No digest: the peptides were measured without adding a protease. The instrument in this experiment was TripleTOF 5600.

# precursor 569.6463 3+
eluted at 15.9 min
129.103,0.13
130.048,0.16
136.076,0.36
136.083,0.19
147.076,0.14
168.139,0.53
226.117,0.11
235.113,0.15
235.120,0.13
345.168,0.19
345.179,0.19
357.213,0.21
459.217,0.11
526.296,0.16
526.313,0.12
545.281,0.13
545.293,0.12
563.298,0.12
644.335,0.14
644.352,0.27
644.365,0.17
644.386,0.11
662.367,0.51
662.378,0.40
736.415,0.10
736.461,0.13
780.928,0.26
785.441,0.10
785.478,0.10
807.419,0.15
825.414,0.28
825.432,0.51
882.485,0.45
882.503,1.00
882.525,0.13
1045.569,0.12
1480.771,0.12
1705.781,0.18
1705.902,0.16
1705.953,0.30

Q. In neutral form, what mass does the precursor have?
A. 1705.917 Da, i.e. (m/z − 1.00728) × 3.

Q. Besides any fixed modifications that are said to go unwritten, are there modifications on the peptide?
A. No reportable modification.

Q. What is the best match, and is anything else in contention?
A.
- HPQVTVYPAKTQPLQ: 0.99

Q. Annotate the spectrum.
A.
mz,ion
147.076,y1
357.213,y3
785.441,y7
882.503,y8
1045.569,y9
235.120,b2
563.298,b5
662.367,b6
825.432,b7
780.928,b14++
130.048,y1-NH3
345.168,b3-H2O
545.281,b5-H2O
644.352,b6-H2O
807.419,b7-H2O
226.117,internal PQ
526.296,internal PAKTQ
136.076,imm. Y

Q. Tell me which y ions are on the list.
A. y1, y3, y7, y8 and y9.

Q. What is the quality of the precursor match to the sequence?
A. Theory gives m/z 569.6457; the error is then +1.1 ppm.